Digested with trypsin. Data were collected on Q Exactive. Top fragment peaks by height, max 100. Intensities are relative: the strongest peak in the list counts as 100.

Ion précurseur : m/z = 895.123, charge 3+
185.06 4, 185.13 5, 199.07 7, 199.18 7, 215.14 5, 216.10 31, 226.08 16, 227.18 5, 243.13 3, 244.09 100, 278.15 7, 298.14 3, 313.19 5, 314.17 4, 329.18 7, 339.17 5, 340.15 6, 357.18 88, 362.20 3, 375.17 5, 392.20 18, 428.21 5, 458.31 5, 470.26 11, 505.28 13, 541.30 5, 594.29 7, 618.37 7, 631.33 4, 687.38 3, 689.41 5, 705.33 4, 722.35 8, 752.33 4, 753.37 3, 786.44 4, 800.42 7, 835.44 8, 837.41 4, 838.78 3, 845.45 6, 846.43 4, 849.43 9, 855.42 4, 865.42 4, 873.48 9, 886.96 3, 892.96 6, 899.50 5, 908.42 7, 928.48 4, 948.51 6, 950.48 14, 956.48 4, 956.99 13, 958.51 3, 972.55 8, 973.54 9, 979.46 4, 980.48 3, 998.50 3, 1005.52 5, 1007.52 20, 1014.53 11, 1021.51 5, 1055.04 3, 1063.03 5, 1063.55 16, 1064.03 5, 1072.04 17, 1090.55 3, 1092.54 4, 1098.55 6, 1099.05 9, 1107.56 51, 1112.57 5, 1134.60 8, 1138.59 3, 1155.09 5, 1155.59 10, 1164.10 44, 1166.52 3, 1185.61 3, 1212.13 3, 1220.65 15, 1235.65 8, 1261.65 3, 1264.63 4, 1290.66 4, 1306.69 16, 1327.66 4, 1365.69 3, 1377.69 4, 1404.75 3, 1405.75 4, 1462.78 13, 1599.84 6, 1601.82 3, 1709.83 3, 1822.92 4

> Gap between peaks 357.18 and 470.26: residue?
The observed gap, 113.08, agrees with the residue mass of leucine or isoleucine (L/I), 113.08.

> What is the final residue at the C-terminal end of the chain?
K, that is, lysine.

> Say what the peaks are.
278.15: y2 +MK
392.20: y3 +N
505.28: y4 +L
618.37: y5 +L
849.43: y7 +C[+57.0215]A
950.48: y8 +T
1134.60: y10 +AL
1235.65: y11 +T
1306.69: y12 +A
1405.75: y13 +V
1462.78: y14 +G
1599.84: y15 +H
800.42: y15^2
892.96: y17^2 +GQ
928.48: y18^2 +A
956.99: y19^2 +G
1007.52: y20^2 +T
1072.04: y21^2 +E
1107.56: y22^2 +A
1164.10: y23^2 +I
1220.65: y24^2 +I
244.09: b2 +NE
357.18: b3 +I
470.26: b4 +I
541.30: b5 +A
375.17: y3-NH3
998.50: y20-H2O^2
1063.03: y21-H2O^2
1098.55: y22-H2O^2
1099.05: y22-NH3^2
1155.09: y23-H2O^2
1155.59: y23-NH3^2
1212.13: y24-NH3^2
226.08: b2-H2O
339.17: b3-H2O
340.15: b3-NH3
216.10: a2
329.18: a3
185.13: internal IA
199.18: internal II-CO
215.14: internal LT
227.18: internal II
243.13: internal EI
314.17: internal IAE

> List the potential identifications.
NEIIAETGAGQHGVATALTC[+57.0215]ALLNMK (confidence 99%)

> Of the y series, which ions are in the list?
y2, y3, y4, y5, y7, y8, y10, y11, y12, y13, y14, y15, y17, y18, y19, y20, y21, y22, y23 and y24.

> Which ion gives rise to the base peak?
The peak at m/z 244.09 is the ion b2, which here means the first 2 residues (NE), charge 1+.

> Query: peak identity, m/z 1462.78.
What appears at m/z 1462.78 is y14, namely the last 14 residues (GVATALTCALLNMK), charge 1+.

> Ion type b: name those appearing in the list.
b2, b3, b4 and b5.